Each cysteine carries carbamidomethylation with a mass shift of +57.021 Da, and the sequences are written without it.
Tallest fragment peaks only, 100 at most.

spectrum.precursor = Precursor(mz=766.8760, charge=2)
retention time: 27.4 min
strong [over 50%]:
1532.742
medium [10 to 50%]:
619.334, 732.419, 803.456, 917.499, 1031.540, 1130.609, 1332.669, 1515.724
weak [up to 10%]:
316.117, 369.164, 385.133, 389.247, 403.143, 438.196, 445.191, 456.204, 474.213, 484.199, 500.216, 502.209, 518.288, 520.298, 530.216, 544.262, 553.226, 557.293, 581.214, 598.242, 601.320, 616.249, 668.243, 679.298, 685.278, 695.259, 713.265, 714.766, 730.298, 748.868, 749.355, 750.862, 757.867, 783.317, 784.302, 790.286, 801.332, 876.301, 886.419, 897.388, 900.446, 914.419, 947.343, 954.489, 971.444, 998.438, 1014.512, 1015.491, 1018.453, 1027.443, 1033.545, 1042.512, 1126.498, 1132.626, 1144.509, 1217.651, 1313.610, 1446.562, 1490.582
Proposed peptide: AEDSVNNALTETLR
Reliability: 99%
Mods: none; Theoretical neutral mass: 1531.7478 Da; Share of listed intensity explained: 77%; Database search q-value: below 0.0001; Protein's organism: Periconia digitata; Neutral mass: 1531.737 Da; Residues whose order the peaks leave open: A1-E2, T12-R14
What each peak is: 316.12 -> b3; 385.13 -> b4-H2O; 389.25 -> y3; 403.14 -> b4; 474.21 -> a5; 484.20 -> b5-H2O; 502.21 -> b5; 518.29 -> y4; 557.29 -> y10-NH3 2+; 598.24 -> b6-H2O; 601.32 -> y5-H2O; 616.25 -> b6; 619.33 -> y5; 713.27 -> b7-NH3; 730.30 -> b7; 732.42 -> y6; 757.87 -> precursor-H2O 2+; 783.32 -> b8-H2O; 784.30 -> b8-NH3; 801.33 -> b8; 803.46 -> y7; 886.42 -> a9; 897.39 -> b9-NH3; 914.42 -> b9; 917.50 -> y8; 998.44 -> b10-NH3; 1014.51 -> y9-NH3; 1031.54 -> y9; 1126.50 -> b11-H2O; 1130.61 -> y10; 1144.51 -> b11; 1217.65 -> y11; 1332.67 -> y12; 1532.74 -> precursor

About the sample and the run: Material from Periconia digitata was analysed. Proteins were digested with trypsin. Data acquired on timsTOF Pro.